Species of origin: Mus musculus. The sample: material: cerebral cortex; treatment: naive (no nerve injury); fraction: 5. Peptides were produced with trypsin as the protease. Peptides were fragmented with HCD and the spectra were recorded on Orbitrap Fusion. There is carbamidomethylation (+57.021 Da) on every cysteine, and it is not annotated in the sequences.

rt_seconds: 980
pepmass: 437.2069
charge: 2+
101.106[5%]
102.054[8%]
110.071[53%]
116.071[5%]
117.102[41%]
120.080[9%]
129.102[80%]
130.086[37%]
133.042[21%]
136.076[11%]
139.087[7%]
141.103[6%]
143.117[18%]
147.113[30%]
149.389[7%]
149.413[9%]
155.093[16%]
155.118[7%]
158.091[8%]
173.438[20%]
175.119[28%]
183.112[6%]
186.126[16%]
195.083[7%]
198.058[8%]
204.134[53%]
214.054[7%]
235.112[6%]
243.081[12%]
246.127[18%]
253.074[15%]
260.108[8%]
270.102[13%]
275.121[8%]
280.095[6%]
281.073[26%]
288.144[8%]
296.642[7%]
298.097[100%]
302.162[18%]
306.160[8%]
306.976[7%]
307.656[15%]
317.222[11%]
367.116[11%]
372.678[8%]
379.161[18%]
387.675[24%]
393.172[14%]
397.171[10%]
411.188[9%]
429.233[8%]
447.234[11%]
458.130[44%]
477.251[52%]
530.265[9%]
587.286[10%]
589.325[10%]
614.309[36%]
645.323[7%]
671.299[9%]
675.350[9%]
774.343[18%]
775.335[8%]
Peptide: VCHCLGK [very strong, 99%]
Modifications: only the fixed ones; Molecular formula: C35H60N12O10S2; Calculated monoisotopic mass: 872.3997 Da; Precursor error: -0.5 ppm; Matched intensity: 47%; Bonds covered: 6 of 6; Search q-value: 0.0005
Peaks accounted for:
110.07  imm H
129.10  y1-H2O+
130.09  y1-NH3+
133.04  imm C(cam)
147.11  y1+
186.13  y2-H2O+
204.13  y2+
260.11  b2+
270.10  b4-H2O++
307.66  y5++
317.22  y3+
379.16  b3-H2O+
387.68  y6++
397.17  b3+
458.13  internal-CHC
477.25  y4+
614.31  y5+
774.34  y6+